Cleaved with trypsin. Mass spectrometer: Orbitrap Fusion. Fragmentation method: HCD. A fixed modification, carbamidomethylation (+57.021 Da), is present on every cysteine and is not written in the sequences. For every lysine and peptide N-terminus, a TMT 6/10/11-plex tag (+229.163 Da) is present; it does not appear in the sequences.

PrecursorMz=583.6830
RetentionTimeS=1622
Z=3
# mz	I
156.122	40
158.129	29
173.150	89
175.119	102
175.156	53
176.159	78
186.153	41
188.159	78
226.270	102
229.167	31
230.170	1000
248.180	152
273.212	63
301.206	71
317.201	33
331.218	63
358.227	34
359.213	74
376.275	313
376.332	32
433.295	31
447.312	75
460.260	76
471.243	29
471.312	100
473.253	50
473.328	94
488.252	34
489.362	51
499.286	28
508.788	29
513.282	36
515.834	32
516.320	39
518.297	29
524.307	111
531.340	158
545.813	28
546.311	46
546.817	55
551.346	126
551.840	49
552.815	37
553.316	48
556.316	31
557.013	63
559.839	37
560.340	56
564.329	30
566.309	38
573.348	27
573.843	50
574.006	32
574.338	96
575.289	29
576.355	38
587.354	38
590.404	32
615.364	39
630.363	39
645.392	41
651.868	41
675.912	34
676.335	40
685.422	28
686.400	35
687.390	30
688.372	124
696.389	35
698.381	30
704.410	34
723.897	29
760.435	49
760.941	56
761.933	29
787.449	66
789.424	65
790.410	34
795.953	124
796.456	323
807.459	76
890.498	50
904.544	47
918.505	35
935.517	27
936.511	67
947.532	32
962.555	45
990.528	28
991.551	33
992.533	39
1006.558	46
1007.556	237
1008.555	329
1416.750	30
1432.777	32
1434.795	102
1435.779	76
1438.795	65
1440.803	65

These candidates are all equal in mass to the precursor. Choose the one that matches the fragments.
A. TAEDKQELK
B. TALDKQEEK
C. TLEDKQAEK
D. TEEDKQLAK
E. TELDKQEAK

The answer is TELDKQEAK, option E. b and y ions with a match: 4 for A, 5 for B, 9 for C, 7 for D and 13 for E.

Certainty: 0.99
Assigned peaks:
230.170,cleaved tag
331.218,b1
376.275,y1
447.312,y2
460.260,b2
531.340,y5++
573.348,b3
576.355,y3
587.354,b6++
645.392,y7++
651.868,b7++
686.400,y4-H2O
687.390,b8++
688.372,b4
704.410,y4